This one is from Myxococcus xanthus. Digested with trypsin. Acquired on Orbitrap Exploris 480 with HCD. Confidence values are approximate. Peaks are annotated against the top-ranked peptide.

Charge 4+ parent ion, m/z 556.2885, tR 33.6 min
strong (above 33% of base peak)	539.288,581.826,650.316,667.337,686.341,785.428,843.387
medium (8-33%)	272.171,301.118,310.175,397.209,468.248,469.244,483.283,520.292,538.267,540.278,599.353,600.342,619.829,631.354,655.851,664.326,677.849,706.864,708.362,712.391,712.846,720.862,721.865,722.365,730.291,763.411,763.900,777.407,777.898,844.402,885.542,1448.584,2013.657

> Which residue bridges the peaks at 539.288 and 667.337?
They sit 128.049 apart, and that matches glutamine (Q) (residue mass 128.059).

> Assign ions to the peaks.
- 310.18: y(2)
- 397.21: y(3)
- 468.25: y(4)
- 539.29: y(5)
- 667.34: y(6)
- 301.12: b(3)
- 730.29: b(7)
- 843.39: b(8)
- 686.34: b(13)(2+)
- 721.87: b(14)(2+)
- 650.32: y(6)-17
- 763.41: y(7)-17
- 619.83: b(12)-18(2+)
- 712.85: b(14)-18(2+)
- 722.37: b(14)(2+) isotope

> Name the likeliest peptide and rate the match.
DGQDKDAIKTALDALQAASYK [0.99]

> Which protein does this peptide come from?
Chaperone protein DnaK (dnaK, A0A7Y4IPV7), residues 570 to 590.

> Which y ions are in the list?
y2, y3, y4, y5 and y6.

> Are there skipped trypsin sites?
The sequence shows 2: after K5 and K9.

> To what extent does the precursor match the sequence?
Error +1.0 ppm vs. calculated m/z 556.2879.